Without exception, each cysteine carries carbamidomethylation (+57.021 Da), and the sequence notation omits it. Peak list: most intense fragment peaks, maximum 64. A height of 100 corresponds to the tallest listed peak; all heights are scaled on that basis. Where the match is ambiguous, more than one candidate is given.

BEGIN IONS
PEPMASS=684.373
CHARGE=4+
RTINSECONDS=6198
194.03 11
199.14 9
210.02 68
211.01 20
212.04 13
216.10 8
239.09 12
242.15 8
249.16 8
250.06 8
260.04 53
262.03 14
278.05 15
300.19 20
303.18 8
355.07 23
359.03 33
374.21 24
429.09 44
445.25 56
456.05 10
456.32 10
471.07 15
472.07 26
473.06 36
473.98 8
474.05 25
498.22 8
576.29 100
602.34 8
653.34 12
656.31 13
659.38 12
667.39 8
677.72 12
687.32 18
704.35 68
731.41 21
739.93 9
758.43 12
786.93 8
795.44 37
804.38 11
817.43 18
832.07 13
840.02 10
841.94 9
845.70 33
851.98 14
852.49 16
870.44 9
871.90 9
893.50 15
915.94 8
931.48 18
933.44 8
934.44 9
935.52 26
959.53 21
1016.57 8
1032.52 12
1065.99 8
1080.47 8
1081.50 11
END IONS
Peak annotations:
b3 300.19
y2 303.18
y3 374.21
y4 445.25
y5 576.29
b18+++ 677.72
y6-NH3 687.32
y6 704.35
b13++ 731.41
b14-NH3++ 786.93
b14++ 795.44
y7 817.43
b15++ 851.98
b15++ M+1 852.49
b16-H2O++ 893.50
y8 931.48
b17++ 959.53
y9 1032.52
Match: SVLVKQTIAHQQQQLTNLQMAAQR
P(correct): 99%
Molecular formula: C116H200N38O36S | Monoisotopic mass: 2733.4708 Da | Share of listed intensity explained: 40% | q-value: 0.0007 | Observed mass: 2733.463 Da | Order not fixed by the main ion series: S1-L3, V4-Q13, Q23-R24

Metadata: Organisms in this study: Homo sapiens and Mus musculus. Enzyme: trypsin. Measurements were performed with Q Exactive as the instrument.